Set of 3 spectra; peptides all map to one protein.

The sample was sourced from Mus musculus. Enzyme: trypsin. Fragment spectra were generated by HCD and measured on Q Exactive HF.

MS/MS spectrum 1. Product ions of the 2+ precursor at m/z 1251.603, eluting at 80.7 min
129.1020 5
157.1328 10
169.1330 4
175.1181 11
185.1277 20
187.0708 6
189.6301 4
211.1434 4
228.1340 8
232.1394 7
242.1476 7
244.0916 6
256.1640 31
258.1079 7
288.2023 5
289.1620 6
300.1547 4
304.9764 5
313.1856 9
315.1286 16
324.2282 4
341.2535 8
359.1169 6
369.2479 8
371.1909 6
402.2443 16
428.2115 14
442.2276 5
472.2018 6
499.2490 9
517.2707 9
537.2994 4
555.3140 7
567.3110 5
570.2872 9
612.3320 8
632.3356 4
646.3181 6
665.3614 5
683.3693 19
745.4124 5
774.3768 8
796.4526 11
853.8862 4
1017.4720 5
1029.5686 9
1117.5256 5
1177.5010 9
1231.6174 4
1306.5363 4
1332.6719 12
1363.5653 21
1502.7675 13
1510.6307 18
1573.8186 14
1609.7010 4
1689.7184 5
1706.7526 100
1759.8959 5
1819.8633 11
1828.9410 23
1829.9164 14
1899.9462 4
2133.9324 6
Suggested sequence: ALAIGEQLPVFGEC[Carbamidomethyl]GWQEDINR - 0.99
Peak identities:
- y1+ +R, 175.1181
- y2+ +N, 289.1620
- y3+ +I, 402.2443
- y4+ +D, 517.2707
- y5+ +E, 646.3181
- y6+ +Q, 774.3768
- y8+ +GW, 1017.4720
- y9+ +C[Carbamidomethyl], 1177.5010
- y10+ +E, 1306.5363
- y11+ +G, 1363.5653
- y12+ +F, 1510.6307
- y13+ +V, 1609.7010
- y14+ +P, 1706.7526
- y14++, 853.8862
- b2+ +AL, 185.1277
- b3+ +A, 256.1640
- b4+ +I, 369.2479
- b6+ +GE, 555.3140
- b7+ +Q, 683.3693
- b8+ +L, 796.4526
- y14-NH3+, 1689.7184
- b6-H2O+, 537.2994
- b7-H2O+, 665.3614
- a2+, 157.1328
- a4+, 341.2535
- GE internal, 187.0708
- LP internal, 211.1434
- IN internal, 228.1340
- QL internal, 242.1476
- EQ internal, 258.1079
- IGE internal, 300.1547
- GEQ internal, 315.1286
- EQL internal, 371.1909
- IGEQ internal, 428.2115
- EDIN internal, 472.2018

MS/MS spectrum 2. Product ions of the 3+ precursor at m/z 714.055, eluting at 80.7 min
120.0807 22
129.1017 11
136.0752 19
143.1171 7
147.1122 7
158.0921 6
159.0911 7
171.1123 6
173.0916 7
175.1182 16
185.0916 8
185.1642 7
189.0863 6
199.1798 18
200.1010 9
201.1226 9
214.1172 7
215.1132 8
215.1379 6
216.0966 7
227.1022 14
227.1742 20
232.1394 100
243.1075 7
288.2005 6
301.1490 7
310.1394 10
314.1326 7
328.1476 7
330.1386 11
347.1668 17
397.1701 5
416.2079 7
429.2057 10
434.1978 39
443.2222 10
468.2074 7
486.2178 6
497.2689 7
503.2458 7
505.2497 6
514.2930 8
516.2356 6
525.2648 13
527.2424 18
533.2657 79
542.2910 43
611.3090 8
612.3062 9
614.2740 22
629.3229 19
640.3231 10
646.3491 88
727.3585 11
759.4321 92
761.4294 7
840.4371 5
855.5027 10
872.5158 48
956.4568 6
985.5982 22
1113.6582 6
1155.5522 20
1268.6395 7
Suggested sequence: LSQNVSPETAQLLLIVSDGR - 0.99
Peak identities:
- y1+ +R, 175.1182
- y2+ +G, 232.1394
- y3+ +D, 347.1668
- y4+ +S, 434.1978
- y5+ +V, 533.2657
- y6+ +I, 646.3491
- y7+ +L, 759.4321
- y8+ +L, 872.5158
- y9+ +L, 985.5982
- y10+ +Q, 1113.6582
- b2+ +LS, 201.1226
- b4+ +QN, 443.2222
- b5+ +V, 542.2910
- b6+ +S, 629.3229
- b9+ +PET, 956.4568
- b11+ +AQ, 1155.5522
- b12+ +L, 1268.6395
- y1-NH3+, 158.0921
- y2-NH3+, 215.1132
- y3-NH3+, 330.1386
- y5-NH3+, 516.2356
- b5-NH3+, 525.2648
- b6-H2O+, 611.3090
- a5+, 514.2930
- TA internal, 173.0916
- SP internal, 185.0916
- LL-CO internal, 199.1798
- AQ internal, 200.1010
- NV internal, 214.1172
- SQ internal, 216.0966
- PE internal, 227.1022
- LL internal, 227.1742
- QN internal, 243.1075
- NVS internal, 301.1490
- PET-H2O internal, 310.1394
- SPE internal, 314.1326
- PET internal, 328.1476
- SQNV internal, 429.2057
- PETAQ internal, 527.2424
- PETAQL internal, 640.3231

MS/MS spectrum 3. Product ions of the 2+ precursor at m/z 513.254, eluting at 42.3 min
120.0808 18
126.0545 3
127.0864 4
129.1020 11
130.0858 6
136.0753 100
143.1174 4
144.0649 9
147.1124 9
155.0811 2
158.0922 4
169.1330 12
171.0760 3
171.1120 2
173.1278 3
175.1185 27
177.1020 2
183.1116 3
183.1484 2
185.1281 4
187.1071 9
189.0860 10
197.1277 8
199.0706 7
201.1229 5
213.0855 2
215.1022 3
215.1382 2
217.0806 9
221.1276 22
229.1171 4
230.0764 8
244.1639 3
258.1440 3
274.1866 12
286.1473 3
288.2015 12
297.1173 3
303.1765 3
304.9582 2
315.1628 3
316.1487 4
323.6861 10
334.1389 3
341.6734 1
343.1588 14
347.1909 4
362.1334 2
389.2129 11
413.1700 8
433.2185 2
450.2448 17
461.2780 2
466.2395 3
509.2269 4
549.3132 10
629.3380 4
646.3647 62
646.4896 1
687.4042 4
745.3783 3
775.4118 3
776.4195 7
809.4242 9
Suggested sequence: DTYPVFQR - 0.99
Peak identities:
- y1+ +R, 175.1185
- y2+ +Q, 303.1765
- y3+ +F, 450.2448
- y4+ +V, 549.3132
- y5+ +P, 646.3647
- y5++, 323.6861
- y6+ +Y, 809.4242
- b2+ +DT, 217.0806
- y1-NH3+, 158.0922
- y2-NH3+, 286.1473
- y3-NH3+, 433.2185
- y5-NH3+, 629.3380
- b2-H2O+, 199.0706
- b3-H2O+, 362.1334
- a2+, 189.0860
- PV-CO internal, 169.1330
- PV internal, 197.1277
- imm F, 120.0808
- imm Y, 136.0753

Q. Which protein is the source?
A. Midasin (Mdn1, A2ANY6).